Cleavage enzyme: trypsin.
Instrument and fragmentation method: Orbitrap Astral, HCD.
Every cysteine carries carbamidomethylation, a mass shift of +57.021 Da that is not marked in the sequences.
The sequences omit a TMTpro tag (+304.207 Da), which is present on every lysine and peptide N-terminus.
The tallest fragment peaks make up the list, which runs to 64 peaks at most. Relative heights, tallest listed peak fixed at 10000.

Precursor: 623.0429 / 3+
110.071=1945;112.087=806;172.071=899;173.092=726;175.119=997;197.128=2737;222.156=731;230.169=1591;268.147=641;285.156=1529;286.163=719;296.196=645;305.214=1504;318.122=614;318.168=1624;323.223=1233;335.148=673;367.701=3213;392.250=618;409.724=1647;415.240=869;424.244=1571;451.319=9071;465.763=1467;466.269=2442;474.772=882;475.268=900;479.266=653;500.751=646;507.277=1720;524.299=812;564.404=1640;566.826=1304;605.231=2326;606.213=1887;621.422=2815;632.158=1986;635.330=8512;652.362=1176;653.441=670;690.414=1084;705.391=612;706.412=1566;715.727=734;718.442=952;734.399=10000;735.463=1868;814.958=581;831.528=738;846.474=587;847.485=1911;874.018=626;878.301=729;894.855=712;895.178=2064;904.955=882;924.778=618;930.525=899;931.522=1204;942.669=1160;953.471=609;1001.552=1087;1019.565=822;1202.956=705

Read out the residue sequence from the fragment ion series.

From precursor m/z 623.0429 and charge 3+, the neutral mass comes to 1866.107 Da.

From the C-terminus, the y series, with water plus one proton (19.018) as its origin:
y1 451.319: +432.301 = K(+304.21)
y2 564.404: +113.085 = L/I
y3 621.422: +57.018 = G
y4 735.463: +114.041 = N
From the last y ion to the intact peptide (MH+): 1131.65 = a stretch of undetermined residues

b series (read from the N-terminus; start 1.007, a proton):
b1 392.250: +391.243 = S with the terminal +304.21
b2 507.277: +115.027 = D
b3 635.330: +128.053 = Q
b4 734.399: +99.069 = V
b5 847.485: +113.086 = L/I
b7 1019.565: +172.080 = possibly A + T

Across the two ladders, b 1019.565 to the complement of y 735.463: 113.09 = L/I

What the steps support is SDQVL[172.080 Da]LNGLK; they leave the rest open. Mass does not tell L from I, so L stands for either.

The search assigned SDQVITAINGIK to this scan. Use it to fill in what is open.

172.080 Da is TA, whose residues add up to 172.085.
Its calculated mass is 1866.107 Da, and the precursor gives 1866.107.

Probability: 99%
Peak annotations:
172.071	int NG
173.092	int TA
285.156	int ING
305.214	intact tag
392.250	b1
451.319	y1
507.277	b2
564.404	y2
621.422	y3
635.330	b3
718.442	y4-NH3
734.399	b4
735.463	y4
831.528	y5-NH3
847.485	b5
930.525	b6-H2O
1001.552	b7-H2O
1019.565	b7